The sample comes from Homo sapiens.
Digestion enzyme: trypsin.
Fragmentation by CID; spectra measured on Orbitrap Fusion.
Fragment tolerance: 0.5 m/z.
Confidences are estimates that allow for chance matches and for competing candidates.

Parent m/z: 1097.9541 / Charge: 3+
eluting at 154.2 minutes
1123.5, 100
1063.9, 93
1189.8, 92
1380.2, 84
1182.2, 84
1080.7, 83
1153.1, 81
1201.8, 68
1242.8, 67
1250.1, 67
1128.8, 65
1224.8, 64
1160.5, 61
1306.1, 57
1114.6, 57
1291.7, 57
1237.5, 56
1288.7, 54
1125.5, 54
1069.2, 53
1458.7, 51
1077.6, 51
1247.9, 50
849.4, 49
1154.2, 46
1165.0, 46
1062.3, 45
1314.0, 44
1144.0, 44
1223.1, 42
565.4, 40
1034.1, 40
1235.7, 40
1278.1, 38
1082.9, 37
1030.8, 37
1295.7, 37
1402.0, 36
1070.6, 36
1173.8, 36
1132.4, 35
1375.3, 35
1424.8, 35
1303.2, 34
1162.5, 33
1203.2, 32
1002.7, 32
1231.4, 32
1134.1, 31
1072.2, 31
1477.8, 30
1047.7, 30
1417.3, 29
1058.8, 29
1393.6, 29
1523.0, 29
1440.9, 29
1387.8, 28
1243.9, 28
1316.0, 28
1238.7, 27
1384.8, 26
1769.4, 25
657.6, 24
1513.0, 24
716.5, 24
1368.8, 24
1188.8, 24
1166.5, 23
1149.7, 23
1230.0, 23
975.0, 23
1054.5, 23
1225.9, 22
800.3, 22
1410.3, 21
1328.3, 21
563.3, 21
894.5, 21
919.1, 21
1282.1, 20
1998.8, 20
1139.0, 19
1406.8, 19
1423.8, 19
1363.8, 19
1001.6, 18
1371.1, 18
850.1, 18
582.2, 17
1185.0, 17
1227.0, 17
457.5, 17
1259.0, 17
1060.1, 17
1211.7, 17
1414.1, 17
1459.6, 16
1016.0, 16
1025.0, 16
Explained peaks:
| m/z | ion |
|---|---|
| 563.3 | y8++ |
| 657.6 | b11++ |
| 716.5 | y4 or b5 |
| 849.4 | b15++ |
| 1025.0 | y18++ or b19-H2O++ |
| 1034.1 | b19++ |
| 1058.8 | b8 |
| 1224.8 | y9 |
| 1225.9 | y9 isotope |
| 1242.8 | b10 |
| 1243.9 | b10 isotope |
| 1288.7 | y23++ or b24++ |
| 1295.7 | y10 |
| 1314.0 | b11 |
| 1384.8 | b12 |
| 1402.0 | b26++ |
| 1406.8 | y11-NH3 |
| 1423.8 | y11 |
| 1458.7 | b27++ |
| 1513.0 | b13 |
| 1523.0 | y12 |
Rank 1: (+229.16)-QTASVTLQAIAAQNAAVQAVNAHSNILK(+229.16) via the M+1 peak (confidence 80%)